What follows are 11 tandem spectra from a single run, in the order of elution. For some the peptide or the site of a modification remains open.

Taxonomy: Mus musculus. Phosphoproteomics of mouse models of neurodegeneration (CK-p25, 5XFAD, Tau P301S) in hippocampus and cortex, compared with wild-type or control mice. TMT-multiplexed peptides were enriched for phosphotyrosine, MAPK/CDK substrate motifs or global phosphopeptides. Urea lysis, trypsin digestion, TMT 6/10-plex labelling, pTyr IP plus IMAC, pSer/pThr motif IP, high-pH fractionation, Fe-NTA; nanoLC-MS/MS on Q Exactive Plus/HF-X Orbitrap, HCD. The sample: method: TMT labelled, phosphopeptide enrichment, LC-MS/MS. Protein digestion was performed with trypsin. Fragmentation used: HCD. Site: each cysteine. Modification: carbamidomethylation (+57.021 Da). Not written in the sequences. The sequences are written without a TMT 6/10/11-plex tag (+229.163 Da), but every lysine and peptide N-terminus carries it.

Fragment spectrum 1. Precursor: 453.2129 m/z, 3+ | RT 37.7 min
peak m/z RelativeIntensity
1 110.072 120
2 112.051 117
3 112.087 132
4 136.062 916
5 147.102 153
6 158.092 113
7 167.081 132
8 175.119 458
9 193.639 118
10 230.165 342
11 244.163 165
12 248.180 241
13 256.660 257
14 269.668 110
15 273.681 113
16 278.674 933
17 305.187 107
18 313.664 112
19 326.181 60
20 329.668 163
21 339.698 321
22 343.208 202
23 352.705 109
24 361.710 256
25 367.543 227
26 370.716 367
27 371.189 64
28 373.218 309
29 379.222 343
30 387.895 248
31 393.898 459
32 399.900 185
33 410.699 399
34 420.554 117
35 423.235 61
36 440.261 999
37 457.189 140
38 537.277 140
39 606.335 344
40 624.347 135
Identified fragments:
ion	m/z
y1	175.119
y3	343.208
y4	440.261
b1++	193.639
b2++	244.163
y1-NH3	158.092
y3-NH3	326.181
y4-NH3	423.235
y6-H3PO4	606.335
b3-H3PO4++	278.674
b5-H3PO4++	410.699
precursor-H3PO4+++	420.554
immonium R-NH3	112.087
Possible sequences:
1) RTS(+79.97)PS(+79.97)PPAR - probable, 95%

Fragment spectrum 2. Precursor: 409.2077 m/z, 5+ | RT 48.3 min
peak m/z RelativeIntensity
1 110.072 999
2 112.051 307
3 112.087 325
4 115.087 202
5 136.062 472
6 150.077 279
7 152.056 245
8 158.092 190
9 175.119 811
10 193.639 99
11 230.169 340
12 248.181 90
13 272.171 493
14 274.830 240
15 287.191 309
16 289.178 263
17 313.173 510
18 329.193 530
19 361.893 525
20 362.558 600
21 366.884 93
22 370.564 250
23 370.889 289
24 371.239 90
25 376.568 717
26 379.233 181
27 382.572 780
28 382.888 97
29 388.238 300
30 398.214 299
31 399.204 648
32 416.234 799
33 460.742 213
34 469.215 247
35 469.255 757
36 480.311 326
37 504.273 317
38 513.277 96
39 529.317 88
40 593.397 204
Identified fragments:
ion	m/z
y1	175.119
y3	329.193
b1	287.191
b2	416.234
b3	529.317
b5+++	274.830
b6++	469.255
b6+++	313.173
y1-NH3	158.092
y4-H3PO4	398.214
y8-H3PO4++	399.204
y10-H3PO4++	504.273
b6-NH3++	460.742
a2	388.238
immonium H	110.072
immonium R-NH3	112.087
cleaved tag	230.169
Possible sequences:
1) GELHRDPLGARDS(+79.97)PGR - secure, 99%

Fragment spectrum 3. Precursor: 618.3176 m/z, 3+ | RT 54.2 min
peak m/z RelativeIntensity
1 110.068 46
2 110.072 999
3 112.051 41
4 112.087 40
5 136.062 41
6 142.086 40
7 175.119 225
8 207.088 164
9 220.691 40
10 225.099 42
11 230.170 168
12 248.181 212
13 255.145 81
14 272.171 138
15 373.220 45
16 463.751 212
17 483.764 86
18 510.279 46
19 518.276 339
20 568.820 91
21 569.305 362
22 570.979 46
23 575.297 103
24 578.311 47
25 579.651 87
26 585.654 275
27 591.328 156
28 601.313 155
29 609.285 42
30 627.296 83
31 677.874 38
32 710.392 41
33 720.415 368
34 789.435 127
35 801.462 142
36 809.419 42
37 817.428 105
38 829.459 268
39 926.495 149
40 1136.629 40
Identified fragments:
ion	m/z
y1	175.119
y2	272.171
y3	373.220
y4	510.279
y6	720.415
b4	518.276
b7	829.459
b8++	483.764
y2-NH3	255.145
y7-H3PO4	789.435
y8-H3PO4	926.495
y8-H3PO4++	463.751
y10-H3PO4	1136.629
y10-H3PO4++	568.820
b5-H2O	601.313
a7	801.462
precursor-H3PO4+++	585.654
immonium H	110.072
immonium R-NH3	112.087
cleaved tag	230.170
Possible sequences:
1) SSGGTPLHS(+79.97)PLHTPR - secure, 99%

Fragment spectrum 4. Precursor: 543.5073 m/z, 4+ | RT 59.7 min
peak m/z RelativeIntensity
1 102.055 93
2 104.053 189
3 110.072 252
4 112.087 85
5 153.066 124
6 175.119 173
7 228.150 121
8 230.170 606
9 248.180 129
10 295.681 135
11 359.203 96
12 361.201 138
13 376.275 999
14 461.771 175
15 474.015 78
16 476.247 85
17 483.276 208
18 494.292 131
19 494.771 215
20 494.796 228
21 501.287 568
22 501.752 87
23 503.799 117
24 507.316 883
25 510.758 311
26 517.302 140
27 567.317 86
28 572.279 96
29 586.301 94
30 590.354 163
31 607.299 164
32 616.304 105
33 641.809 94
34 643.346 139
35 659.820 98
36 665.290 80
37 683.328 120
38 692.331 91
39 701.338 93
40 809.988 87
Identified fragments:
ion	m/z
y1	376.275
y2	507.316
b6++	476.247
b10++	665.290
y3-CH4SO	590.354
b3-H3PO4	501.287
b7-H3PO4++	510.758
b10-H3PO4++	616.304
b11-H3PO4++	659.820
immonium M	104.053
immonium R-NH3	112.087
cleaved tag	230.170
Possible sequences:
1) TST(+79.97)PVRS(+79.97)PGGSTM(+15.99)MK - uncertain, 60%
2) TS(+79.97)TPVRS(+79.97)PGGSTM(+15.99)MK - outside chance, 25%
3) T(+79.97)STPVRS(+79.97)PGGSTM(+15.99)MK - outside chance, 15%

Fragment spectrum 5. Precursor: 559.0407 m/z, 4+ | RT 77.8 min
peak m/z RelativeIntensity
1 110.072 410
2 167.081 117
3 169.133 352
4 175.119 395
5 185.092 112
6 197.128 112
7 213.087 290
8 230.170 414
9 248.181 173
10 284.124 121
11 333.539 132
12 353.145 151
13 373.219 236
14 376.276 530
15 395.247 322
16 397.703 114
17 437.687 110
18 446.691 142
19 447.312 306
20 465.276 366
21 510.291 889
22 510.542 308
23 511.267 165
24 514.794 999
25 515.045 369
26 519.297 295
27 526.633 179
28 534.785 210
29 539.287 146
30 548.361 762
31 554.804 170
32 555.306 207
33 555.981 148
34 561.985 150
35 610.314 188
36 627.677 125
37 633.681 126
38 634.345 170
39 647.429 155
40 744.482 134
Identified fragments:
ion	m/z
y1	376.276
y2	447.312
y3	548.361
y4	647.429
y5	744.482
b6++	446.691
b4-H3PO4	610.314
b6-H3PO4++	397.703
b6-H2O++	437.687
b8-H3PO4++	511.267
PDA internal	284.124
immonium H	110.072
cleaved tag	230.170
Possible sequences:
1) SHSS(+79.97)PSLNPDASPVTAK - uncertain, 60%
2) SHS(+79.97)SPSLNPDASPVTAK - outside chance, 20%
3) S(+79.97)HSSPSLNPDASPVTAK - outside chance, 15%

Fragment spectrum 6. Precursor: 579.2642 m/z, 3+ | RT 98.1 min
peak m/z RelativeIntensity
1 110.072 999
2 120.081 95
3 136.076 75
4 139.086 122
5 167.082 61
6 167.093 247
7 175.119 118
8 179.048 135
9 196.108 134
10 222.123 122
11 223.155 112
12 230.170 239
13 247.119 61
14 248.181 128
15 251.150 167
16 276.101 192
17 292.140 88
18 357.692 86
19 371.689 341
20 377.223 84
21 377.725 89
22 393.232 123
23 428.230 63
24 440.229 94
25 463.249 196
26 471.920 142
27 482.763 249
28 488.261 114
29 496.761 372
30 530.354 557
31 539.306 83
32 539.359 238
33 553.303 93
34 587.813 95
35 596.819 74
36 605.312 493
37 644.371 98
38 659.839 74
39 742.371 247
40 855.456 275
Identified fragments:
ion	m/z
y1	179.048
y2	276.101
b1	393.232
b3	605.312
b4	742.371
b4++	371.689
b5	855.456
b5++	428.230
b6++	496.761
b7++	553.303
b8++	596.819
b8-H2O++	587.813
HL-CO internal	223.155
HL internal	251.150
immonium H	110.072
immonium Y	136.076
cleaved tag	230.170
Possible sequences:
1) YPDHLHISTS(+79.97)PC - favoured, 75%
2) YPDHLHIS(+79.97)TSPC - outside chance, 15%
3) YPDHLHIST(+79.97)SPC - outside chance, 10%

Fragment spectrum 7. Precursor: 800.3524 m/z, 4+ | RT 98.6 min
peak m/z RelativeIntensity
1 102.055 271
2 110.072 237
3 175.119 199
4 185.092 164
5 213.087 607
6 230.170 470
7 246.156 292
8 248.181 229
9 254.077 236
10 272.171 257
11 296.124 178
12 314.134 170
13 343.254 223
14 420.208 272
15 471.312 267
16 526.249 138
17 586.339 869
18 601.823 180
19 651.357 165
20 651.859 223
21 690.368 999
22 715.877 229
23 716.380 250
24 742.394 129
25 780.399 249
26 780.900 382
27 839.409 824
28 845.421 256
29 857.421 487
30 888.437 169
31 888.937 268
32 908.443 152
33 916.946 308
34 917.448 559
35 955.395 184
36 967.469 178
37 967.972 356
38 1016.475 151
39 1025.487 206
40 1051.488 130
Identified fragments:
ion	m/z
y1	175.119
y2	272.171
y6	690.368
b1	343.254
b2	471.312
b3	586.339
b6	955.395
y11-H3PO4++	601.823
y12-H3PO4++	651.357
y13-H3PO4++	715.877
y14-H3PO4++	780.399
y16-H3PO4++	888.437
y17-H3PO4++	916.946
y18-H3PO4++	967.469
b5-H3PO4	742.394
b6-H3PO4	857.421
SP internal	185.092
DP internal	213.087
PDT-H2O internal	296.124
PDT internal	314.134
immonium E	102.055
immonium H	110.072
cleaved tag	230.170
y12-H3PO4++ M+1	651.859
y13-H3PO4++ M+1	716.380
y14-H3PO4++ M+1	780.900
y16-H3PO4++ M+1	888.937
y17-H3PO4++ M+1	917.448
y18-H3PO4++ M+1	967.972
Possible sequences:
1) LQDS(+79.97)SDPDTGSEEEVSSRLS(+79.97)PPHSPR - uncertain, 40%
2) LQDSS(+79.97)DPDTGSEEEVSSRLS(+79.97)PPHSPR - outside chance, 30%
3) LQDS(+79.97)SDPDTGSEEEVSS(+79.97)RLSPPHSPR - outside chance, 5%
4) LQDS(+79.97)SDPDTGSEEEVS(+79.97)SRLSPPHSPR - outside chance, 5%

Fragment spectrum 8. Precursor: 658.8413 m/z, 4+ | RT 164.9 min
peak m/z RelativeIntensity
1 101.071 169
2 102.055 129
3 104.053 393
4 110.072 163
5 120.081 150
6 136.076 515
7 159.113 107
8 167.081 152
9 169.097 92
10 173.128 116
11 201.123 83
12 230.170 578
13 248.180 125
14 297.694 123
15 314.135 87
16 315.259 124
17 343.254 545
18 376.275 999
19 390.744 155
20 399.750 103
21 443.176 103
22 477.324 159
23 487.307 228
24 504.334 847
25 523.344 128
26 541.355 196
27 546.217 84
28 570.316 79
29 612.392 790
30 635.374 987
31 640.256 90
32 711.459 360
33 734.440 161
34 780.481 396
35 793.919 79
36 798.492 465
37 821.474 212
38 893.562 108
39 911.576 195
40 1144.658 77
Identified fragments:
ion	m/z
y1	376.275
y2	504.334
y3	635.374
y4	734.440
y5	821.474
b1	343.254
b3	541.355
b4	612.392
b5	711.459
b6	798.492
b7	911.576
y2-NH3	487.307
b3-H2O	523.344
b6-H2O	780.481
b7-H2O	893.562
a1	315.259
SL-CO internal	173.128
SL internal	201.123
PTD internal	314.135
PTDE internal	443.176
immonium Q	101.071
immonium E	102.055
immonium M	104.053
immonium Y	136.076
cleaved tag	230.170
Possible sequences:
1) LPTAVSLYS(+79.97)PTDEQSVMQK - probable, 85%
2) LPTAVSLYSPT(+79.97)DEQSVMQK - outside chance, 10%

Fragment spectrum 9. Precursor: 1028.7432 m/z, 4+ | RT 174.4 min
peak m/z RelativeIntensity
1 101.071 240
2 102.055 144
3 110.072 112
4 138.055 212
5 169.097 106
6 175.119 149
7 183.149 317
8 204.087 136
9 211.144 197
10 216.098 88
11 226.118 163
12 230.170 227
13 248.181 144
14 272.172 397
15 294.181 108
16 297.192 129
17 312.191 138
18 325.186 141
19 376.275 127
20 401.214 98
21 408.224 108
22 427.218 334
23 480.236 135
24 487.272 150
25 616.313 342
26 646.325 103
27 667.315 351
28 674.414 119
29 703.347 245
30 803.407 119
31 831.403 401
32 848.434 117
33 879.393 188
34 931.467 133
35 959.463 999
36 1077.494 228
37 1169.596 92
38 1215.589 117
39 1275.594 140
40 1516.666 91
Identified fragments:
ion	m/z
y1	175.119
y2	272.172
y3	401.214
y5	667.315
y7	879.393
y9	1077.494
y11	1275.594
b2	487.272
b3	616.313
b4	703.347
b5	831.403
b6	959.463
b8	1169.596
y14-H3PO4	1516.666
a5	803.407
a6	931.467
PA internal	169.097
PL-CO internal	183.149
PL internal	211.144
SQ internal	216.098
QP internal	226.118
PLT-H2O internal	294.181
PLT internal	312.191
PAGV internal	325.186
PLTD internal	427.218
immonium Q	101.071
immonium E	102.055
immonium H	110.072
cleaved tag	230.170
Possible sequences:
1) QEESQQPLTDLSPAGVTVLGAFGDS(+79.97)PTPTPDHEEPR - favoured, 80%
2) QEESQQPLTDLS(+79.97)PAGVTVLGAFGDSPTPTPDHEEPR - outside chance, 5%

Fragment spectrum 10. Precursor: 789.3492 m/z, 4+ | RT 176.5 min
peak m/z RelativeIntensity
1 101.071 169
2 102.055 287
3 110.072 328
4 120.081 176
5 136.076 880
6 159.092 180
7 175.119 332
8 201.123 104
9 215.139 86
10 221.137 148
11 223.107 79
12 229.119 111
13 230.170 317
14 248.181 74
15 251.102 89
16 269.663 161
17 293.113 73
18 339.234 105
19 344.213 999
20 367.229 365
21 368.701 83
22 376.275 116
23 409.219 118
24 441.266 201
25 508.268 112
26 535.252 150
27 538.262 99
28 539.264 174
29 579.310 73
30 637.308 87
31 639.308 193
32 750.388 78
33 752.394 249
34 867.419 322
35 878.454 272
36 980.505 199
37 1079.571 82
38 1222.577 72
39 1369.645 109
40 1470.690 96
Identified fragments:
ion	m/z
y1	175.119
y3	409.219
y4	538.262
y5	639.308
y6	752.394
y7	867.419
y8	980.505
y9	1079.571
b1	344.213
b2	441.266
b6	878.454
EV-CO internal	201.123
LT internal	215.139
SY-CO internal	223.107
EV internal	229.119
SY internal	251.102
YE internal	293.113
PPPQD internal	535.252
immonium Q	101.071
immonium E	102.055
immonium Y	136.076
cleaved tag	230.170
Possible sequences:
1) NPPPQDYES(+79.97)DDESYEVLDLTEYAR - outside chance, 25%
2) NPPPQDYESDDES(+79.97)YEVLDLTEYAR - outside chance, 25%
3) NPPPQDY(+79.97)ESDDESYEVLDLTEYAR - outside chance, 25%
4) NPPPQDYESDDESY(+79.97)EVLDLTEYAR - outside chance, 20%

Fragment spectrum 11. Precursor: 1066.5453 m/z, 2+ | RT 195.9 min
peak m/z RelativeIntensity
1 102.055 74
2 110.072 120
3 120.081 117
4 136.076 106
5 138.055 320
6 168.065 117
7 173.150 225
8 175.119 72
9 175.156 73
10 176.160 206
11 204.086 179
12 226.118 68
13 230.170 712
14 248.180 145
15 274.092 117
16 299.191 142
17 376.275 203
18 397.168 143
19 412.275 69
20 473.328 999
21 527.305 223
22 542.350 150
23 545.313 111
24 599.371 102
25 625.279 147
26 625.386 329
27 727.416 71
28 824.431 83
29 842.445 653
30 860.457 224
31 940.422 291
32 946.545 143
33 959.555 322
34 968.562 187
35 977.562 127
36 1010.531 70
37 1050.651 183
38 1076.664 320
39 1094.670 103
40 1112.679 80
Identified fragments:
ion	m/z
y1	376.275
y2	473.328
b1	397.168
b3	625.279
b6	940.422
y3-H3PO4	542.350
y9-H3PO4	1094.670
b2-H3PO4	412.275
b3-H3PO4	527.305
b5-H3PO4	727.416
b6-H3PO4	842.445
b8-H3PO4	1010.531
PAG internal	226.118
cleaved tag	230.170
Possible sequences:
1) S(+79.97)LDSLDPAGLLTS(+79.97)PK - secure, 98%